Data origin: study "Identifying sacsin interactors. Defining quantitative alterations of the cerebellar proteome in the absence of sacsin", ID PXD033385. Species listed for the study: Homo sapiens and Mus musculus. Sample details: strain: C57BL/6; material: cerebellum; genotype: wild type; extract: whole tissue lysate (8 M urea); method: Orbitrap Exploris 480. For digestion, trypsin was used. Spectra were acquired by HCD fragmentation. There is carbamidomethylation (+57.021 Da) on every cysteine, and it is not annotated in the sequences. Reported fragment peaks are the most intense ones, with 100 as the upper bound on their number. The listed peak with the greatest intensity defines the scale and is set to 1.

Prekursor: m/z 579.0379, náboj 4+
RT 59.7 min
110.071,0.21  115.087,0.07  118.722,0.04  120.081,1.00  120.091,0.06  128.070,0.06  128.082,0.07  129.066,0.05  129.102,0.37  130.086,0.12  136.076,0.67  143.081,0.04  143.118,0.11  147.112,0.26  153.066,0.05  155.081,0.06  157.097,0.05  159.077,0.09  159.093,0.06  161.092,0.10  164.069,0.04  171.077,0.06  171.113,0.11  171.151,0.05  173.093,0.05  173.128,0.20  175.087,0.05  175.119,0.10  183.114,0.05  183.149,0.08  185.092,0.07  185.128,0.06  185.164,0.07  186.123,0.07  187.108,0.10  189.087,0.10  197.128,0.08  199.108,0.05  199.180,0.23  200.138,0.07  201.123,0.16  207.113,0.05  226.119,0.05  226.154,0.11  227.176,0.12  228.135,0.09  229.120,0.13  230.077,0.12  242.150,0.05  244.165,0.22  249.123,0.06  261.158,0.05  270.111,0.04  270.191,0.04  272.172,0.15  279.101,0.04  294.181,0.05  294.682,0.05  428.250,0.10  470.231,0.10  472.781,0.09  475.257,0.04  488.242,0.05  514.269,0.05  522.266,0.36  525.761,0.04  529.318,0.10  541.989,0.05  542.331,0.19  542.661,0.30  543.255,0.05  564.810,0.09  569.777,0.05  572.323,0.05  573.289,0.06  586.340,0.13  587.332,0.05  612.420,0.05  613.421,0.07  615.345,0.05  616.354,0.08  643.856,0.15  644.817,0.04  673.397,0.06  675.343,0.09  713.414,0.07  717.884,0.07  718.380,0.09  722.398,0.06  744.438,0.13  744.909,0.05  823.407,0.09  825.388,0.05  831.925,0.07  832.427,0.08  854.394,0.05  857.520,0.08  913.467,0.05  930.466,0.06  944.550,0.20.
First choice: TSIDAYDNFDNISLAQRLEK (confidence 0.99)
PTMs: none; Formula: C100H157N27O36; Theoretical neutral mass: 2312.1285 Da; Precursor error: -2.6 ppm; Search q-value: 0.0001
Assignments: {"120.081": "F immonium", "129.102": "y1-H2O", "130.086": "y1-NH3", "136.076": "Y immonium", "147.112": "y1", "161.092": "a2", "171.077": "b2-H2O", "189.087": "b2", "428.250": "NISL internal", "470.231": "b5-H2O", "472.781": "y8++", "488.242": "b5", "529.318": "y9++", "586.340": "y10++", "643.856": "y11++", "673.397": "y5", "744.438": "y6", "823.407": "y14-NH3++", "831.925": "y14++", "832.427": "y14++ iso1", "857.520": "y7", "913.467": "y15++", "944.550": "y8"}